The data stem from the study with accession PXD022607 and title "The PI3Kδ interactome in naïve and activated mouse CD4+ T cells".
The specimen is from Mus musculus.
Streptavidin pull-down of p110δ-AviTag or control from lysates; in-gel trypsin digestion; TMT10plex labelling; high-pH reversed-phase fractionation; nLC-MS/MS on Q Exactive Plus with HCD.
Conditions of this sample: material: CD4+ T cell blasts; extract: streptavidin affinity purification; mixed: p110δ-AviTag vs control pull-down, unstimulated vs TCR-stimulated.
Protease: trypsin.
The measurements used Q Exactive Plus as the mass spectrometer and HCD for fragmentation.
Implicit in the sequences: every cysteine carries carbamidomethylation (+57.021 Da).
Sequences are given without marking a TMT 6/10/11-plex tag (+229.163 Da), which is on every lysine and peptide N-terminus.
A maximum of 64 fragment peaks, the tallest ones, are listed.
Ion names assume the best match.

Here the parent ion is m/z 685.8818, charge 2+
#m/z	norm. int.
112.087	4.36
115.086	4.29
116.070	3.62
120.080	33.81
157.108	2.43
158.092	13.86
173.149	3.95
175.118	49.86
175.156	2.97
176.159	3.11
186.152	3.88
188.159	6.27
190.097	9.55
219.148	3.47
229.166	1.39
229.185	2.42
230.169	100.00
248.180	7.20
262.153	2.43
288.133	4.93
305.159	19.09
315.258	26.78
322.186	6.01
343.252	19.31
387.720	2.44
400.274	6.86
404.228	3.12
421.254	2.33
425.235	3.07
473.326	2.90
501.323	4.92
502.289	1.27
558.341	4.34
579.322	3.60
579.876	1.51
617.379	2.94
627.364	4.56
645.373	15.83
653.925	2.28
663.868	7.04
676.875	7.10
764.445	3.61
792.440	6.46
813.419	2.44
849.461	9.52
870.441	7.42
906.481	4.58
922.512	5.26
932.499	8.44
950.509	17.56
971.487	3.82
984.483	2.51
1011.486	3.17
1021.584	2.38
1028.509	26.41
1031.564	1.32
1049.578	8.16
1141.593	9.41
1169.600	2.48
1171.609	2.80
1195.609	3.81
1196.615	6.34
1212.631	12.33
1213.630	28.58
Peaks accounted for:
175.118  y1
322.186  y2
421.254  y3
579.322  y5
813.419  y7
870.441  y8
971.487  y9
1028.509  y10
343.252  b1
400.274  b2
501.323  b3
558.341  b4
645.373  b5
792.440  b6
849.461  b7
950.509  b8
1049.578  b9
157.108  y1-H2O
158.092  y1-NH3
305.159  y2-NH3
404.228  y3-NH3
1011.486  y10-NH3
627.364  b5-H2O
932.499  b8-H2O
1031.564  b9-H2O
315.258  a1
473.326  a3
617.379  a5
764.445  a6
922.512  a8
1021.584  a9
676.875  prec-H2O(2+)
112.087  immonium R-NH3
120.080  immonium F
230.169  tag ion
Putative IDs:
* IGTGSFGTVFR 99%
Theoretical neutral mass: 1369.7557 Da
Backbone bonds with an ion: 10 of 10
Protein: Serine/threonine-protein kinase A-Raf (Araf, P04627)
Residues: 314-324
Neutral mass: 1369.749 Da